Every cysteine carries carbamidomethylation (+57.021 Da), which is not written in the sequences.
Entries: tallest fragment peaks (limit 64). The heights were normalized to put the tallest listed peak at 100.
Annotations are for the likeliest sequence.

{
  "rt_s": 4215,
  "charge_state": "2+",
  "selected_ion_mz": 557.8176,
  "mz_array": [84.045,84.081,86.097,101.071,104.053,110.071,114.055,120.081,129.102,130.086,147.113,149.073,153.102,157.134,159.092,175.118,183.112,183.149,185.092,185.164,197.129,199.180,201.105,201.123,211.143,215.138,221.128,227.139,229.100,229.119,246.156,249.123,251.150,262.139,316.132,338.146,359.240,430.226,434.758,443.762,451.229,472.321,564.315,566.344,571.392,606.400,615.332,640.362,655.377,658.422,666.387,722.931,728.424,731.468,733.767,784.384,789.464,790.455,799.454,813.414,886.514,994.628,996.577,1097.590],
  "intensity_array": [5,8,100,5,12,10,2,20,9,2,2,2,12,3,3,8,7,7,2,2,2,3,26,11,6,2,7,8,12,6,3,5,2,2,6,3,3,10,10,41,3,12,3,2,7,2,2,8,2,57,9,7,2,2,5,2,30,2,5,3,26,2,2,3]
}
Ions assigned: 86.097 -> imm. L/I | 104.053 -> imm. M | 175.118 -> y1+ | 201.105 -> PM-CO internal | 201.123 -> a2+ | 229.100 -> PM internal | 229.119 -> b2+ | 246.156 -> y2+ | 316.132 -> PMS internal | 359.240 -> y3+ | 434.758 -> y8-H2O++ | 443.762 -> y8++ | 472.321 -> y4+ | 571.392 -> y5+ | 658.422 -> y6+ | 789.464 -> y7+ | 886.514 -> y8+
Top candidate: LDPMSVLLAR (0.99)
Chemical formula: C49H87N13O14S
Calculated mass: 1113.6216 Da
Error: -0.9 ppm
Share of listed intensity explained: 63%
Bond coverage: 8 of 9
Protein: Lysosomal Pro-X carboxypeptidase (PRCP, P42785)
Location: 465-474
Species: Homo sapiens
Measured neutral mass: 1113.621 Da
Order not shown by the fragments: L1-D2

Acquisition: Taxon: Homo sapiens. Experimental condition: strain: HCA2-hTert; material: primary fibroblasts; genotype: ATG7 knockout; treatment: heavy SILAC labeling (13C6 Arg, 13C6 Lys); time: 2 days of labeling; medium: SILAC MEM with 15% dialyzed FBS; setting: confluent quiescent culture. Fragmentation was carried out by HCD.